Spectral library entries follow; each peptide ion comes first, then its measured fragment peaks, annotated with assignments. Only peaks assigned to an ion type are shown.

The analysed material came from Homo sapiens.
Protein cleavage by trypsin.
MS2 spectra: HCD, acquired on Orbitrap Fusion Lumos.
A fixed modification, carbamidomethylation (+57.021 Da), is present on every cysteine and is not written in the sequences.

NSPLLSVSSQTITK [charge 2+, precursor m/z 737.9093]
  129.102 | 13 <y1-H2O>
  130.086 | 6 <y1-NH3>
  147.112 | 11 <y1>
  174.086 | 19 <a2>
  183.149 | 64 <internal-PL-CO>
  185.091 | 8 <internal-SP>
  202.082 | 14 <b2>
  211.143 | 72 <internal-PL>
  248.160 | 18 <y2>
  281.125 | 10 <b3-H2O>
  282.107 | 11 <b3-NH3>
  298.176 | 7 <internal-SPL>
  299.134 | 25 <b3>
  324.227 | 18 <internal-PLL>
  361.245 | 8 <y3>
  384.225 | 8 <a4>
  395.190 | 12 <b4-NH3>
  411.259 | 10 <internal-SPLL>
  412.219 | 13 <b4>
  462.290 | 16 <y4>
  637.368 | 9 <y12++>
  677.375 | 14 <y6>
  764.414 | 57 <y7>
  863.482 | 32 <y8>
  950.513 | 100 <y9>
  1045.582 | 7 <y10-H2O>
  1063.597 | 76 <y10>
  1176.685 | 22 <y11>
  1273.731 | 13 <y12>
ID confidence: 0.99

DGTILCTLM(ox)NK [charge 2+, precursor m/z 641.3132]
  129.102 | 27 <y1-H2O>
  147.113 | 16 <y1>
  173.056 | 11 <b2>
  246.109 | 32 <a3>
  256.093 | 91 <b3-H2O>
  261.156 | 26 <y2>
  274.103 | 100 <b3>
  344.193 | 19 <y3-CH4SO>
  357.160 | 13 <internal-LCT-H2O>
  359.195 | 8 <a4>
  369.177 | 45 <b4-H2O>
  375.170 | 24 <internal-LCT>
  387.190 | 16 <b4>
  408.191 | 47 <y3>
  457.277 | 12 <y4-CH4SO>
  521.273 | 22 <y4>
  522.206 | 12 <internal-CTLM(ox)>
  558.323 | 18 <y5-CH4SO>
  622.324 | 37 <y5>
  718.355 | 70 <y6-CH4SO>
  782.353 | 87 <y6>
  831.440 | 74 <y7-CH4SO>
  895.438 | 78 <y7>
  944.522 | 14 <y8-CH4SO>
  1008.525 | 15 <y8>
ID confidence: 0.99